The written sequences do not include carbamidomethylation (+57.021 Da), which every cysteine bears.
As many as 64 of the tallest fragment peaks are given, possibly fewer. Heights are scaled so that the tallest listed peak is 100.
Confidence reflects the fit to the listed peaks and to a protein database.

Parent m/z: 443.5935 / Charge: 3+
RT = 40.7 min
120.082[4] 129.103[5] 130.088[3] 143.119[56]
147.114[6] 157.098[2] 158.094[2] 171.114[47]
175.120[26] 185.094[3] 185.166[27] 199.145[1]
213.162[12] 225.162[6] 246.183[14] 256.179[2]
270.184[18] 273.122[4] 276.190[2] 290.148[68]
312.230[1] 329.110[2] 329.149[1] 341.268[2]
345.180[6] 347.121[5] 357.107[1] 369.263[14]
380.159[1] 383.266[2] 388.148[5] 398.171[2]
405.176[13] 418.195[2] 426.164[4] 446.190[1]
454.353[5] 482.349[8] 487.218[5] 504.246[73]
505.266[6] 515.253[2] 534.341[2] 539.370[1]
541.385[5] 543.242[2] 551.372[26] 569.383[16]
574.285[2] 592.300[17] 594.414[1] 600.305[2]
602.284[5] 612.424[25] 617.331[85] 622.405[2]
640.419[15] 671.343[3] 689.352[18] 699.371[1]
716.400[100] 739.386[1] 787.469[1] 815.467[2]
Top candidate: RVLISAPSGSDVK
Estimated probability: 0.99
Competing matches: none
Elemental formula: C57H101N17O19; Precursor error: +9.5 ppm; Bonds covered: 9 of 12; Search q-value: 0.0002; Observed mass: 1327.759 Da; Order not fixed by the main ion series: R1-V2, G9-D11
Fragment matches:
120.082[4](b2-17^2) 129.103[5](y1-18) 130.088[3](y1-17) 143.119[56](n/a)
147.114[6](y1) 157.098[2](n/a) 158.094[2](n/a) 171.114[47](n/a)
175.120[26](n/a) 185.094[3](n/a) 185.166[27](n/a) 199.145[1](n/a)
213.162[12](n/a) 225.162[6](n/a) 246.183[14](y2) 256.179[2](b2)
270.184[18](n/a) 273.122[4](n/a) 276.190[2](b5-18^2) 290.148[68](n/a)
312.230[1](n/a) 329.110[2](n/a) 329.149[1](internal PSGS) 341.268[2](a3)
345.180[6](y7^2) 347.121[5](internal SGSD) 357.107[1](n/a) 369.263[14](b3)
380.159[1](n/a) 383.266[2](n/a) 388.148[5](n/a) 398.171[2](n/a)
405.176[13](n/a) 418.195[2](n/a) 426.164[4](n/a) 446.190[1](n/a)
454.353[5](a4) 482.349[8](b4) 487.218[5](n/a) 504.246[73](n/a)
505.266[6](y5) 515.253[2](n/a) 534.341[2](n/a) 539.370[1](n/a)
541.385[5](a5) 543.242[2](internal PSGSDV) 551.372[26](b5-18) 569.383[16](b5)
574.285[2](y6-18) 592.300[17](y6) 594.414[1](n/a) 600.305[2](n/a)
602.284[5](n/a) 612.424[25](a6) 617.331[85](n/a) 622.405[2](b6-18)
640.419[15](b6) 671.343[3](y7-18) 689.352[18](y7) 699.371[1](n/a)
716.400[100](n/a) 739.386[1](n/a) 787.469[1](n/a) 815.467[2](n/a)

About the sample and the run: Digestion protease: trypsin. MS instrument: Orbitrap Fusion Lumos | fragmentation: HCD.